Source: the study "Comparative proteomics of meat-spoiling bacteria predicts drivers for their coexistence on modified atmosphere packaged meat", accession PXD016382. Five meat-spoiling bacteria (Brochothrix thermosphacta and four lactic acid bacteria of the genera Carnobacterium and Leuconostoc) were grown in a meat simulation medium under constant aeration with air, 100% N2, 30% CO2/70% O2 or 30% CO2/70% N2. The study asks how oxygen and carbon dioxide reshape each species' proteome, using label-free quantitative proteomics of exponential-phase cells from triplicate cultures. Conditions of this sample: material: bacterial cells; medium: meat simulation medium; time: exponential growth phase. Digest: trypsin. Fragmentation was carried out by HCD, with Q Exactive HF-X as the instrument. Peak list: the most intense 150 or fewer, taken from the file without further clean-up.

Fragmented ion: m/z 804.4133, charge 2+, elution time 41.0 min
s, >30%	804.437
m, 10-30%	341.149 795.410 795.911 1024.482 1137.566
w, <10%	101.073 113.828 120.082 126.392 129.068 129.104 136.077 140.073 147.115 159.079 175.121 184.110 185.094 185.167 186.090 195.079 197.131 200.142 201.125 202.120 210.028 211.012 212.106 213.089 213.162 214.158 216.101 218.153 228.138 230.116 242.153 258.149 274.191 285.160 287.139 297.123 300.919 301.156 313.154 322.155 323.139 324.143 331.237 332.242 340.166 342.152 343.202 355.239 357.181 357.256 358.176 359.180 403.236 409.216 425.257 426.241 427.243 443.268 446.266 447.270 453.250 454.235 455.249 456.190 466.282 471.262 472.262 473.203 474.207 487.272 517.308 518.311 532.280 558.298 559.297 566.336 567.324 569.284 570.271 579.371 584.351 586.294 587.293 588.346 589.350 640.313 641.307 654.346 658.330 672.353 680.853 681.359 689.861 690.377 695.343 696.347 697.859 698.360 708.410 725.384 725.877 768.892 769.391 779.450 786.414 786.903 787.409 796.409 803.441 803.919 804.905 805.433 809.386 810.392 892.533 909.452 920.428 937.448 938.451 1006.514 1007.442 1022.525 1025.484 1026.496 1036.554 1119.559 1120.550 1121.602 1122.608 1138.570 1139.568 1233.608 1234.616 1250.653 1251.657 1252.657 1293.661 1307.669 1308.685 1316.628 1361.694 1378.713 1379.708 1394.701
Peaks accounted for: 175.12 (y1 +R) | 274.19 (y2 +V) | 403.24 (y3 +E) | 532.28 (y4 +E) | 695.34 (y5 +Y) | 809.39 (y6 +N) | 937.45 (y7 +Q) | 1024.48 (y8 +S) | 1137.57 (y9 +I) | 569.28 (y9++) | 1250.65 (y10 +I) | 1378.71 (y11 +Q) | 689.86 (y11++) | 230.12 (b2 +QT) | 358.18 (b3 +Q) | 471.26 (b4 +I) | 584.35 (b5 +I) | 920.43 (y7-NH3) | 1119.56 (y9-H2O) | 1120.55 (y9-NH3) | 1361.69 (y11-NH3) | 680.85 (y11-H2O++) | 212.11 (b2-H2O) | 213.09 (b2-NH3) | 340.17 (b3-H2O) | 341.15 (b3-NH3) | 453.25 (b4-H2O) | 454.24 (b4-NH3) | 566.34 (b5-H2O) | 567.32 (b5-NH3) | 1316.63 (b11-H2O) | 101.07 (a1) | 202.12 (a2) | 443.27 (a4) | 795.41 (p-H2O++) | 201.13 (int. IS) | 214.16 (int. QI-CO) | 216.10 (int. SQ) | 242.15 (int. QI) | 343.20 (int. TQI) | 355.24 (int. QII) | 136.08 (immonium Y) | 342.15 (b3-NH3 iso1) | 359.18 (b3 iso1) | 472.26 (b4 iso1) | 681.36 (y11-H2O++ iso1) | 696.35 (y5 iso1) | 795.91 (p-H2O++ iso1) | 796.41 (p-H2O++ iso2) | 810.39 (y6 iso1) | 938.45 (y7 iso1) | 1025.48 (y8 iso1) | 1026.50 (y8 iso2) | 1138.57 (y9 iso1) | 1139.57 (y9 iso2) | 1251.66 (y10 iso1) | 1252.66 (y10 iso2) | 1379.71 (y11 iso1)
Best match: QTQIISQNYEEVR (about even, 50%); else QTQILSQNYEEVR (about even, 50%)